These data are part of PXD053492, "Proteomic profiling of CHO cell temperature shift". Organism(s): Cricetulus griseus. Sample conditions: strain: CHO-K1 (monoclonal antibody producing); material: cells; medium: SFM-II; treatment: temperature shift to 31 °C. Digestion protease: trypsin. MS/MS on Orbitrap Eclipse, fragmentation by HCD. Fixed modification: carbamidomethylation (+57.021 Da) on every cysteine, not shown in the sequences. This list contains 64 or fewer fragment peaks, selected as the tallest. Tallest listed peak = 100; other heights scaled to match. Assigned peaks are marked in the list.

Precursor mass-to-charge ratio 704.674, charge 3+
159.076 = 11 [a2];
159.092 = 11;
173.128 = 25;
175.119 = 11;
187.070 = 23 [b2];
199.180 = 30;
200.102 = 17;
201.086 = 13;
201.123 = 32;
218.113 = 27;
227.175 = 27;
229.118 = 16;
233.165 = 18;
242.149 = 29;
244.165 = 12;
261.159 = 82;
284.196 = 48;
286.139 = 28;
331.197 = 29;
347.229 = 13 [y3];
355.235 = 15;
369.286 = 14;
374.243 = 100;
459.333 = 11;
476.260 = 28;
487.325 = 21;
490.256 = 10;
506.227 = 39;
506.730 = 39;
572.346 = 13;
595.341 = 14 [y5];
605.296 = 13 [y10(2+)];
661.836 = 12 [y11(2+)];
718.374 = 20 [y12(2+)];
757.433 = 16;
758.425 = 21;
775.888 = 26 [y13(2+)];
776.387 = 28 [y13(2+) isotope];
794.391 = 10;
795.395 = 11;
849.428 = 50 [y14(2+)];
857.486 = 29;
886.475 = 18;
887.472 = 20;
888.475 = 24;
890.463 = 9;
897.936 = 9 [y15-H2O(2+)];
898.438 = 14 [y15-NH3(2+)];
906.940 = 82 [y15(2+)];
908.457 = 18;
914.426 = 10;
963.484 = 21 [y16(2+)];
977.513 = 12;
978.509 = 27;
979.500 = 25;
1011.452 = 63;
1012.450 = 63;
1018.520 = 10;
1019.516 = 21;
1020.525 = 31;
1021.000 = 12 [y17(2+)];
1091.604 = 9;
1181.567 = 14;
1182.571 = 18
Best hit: ADIDFDIIRNDNDTFTVK, confident
Mods: none | Monoisotopic mass: 2111.0171 Da | Backbone bonds with an ion: 10 of 17 | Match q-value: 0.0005 | Peptide ends: one end was not made by the enzyme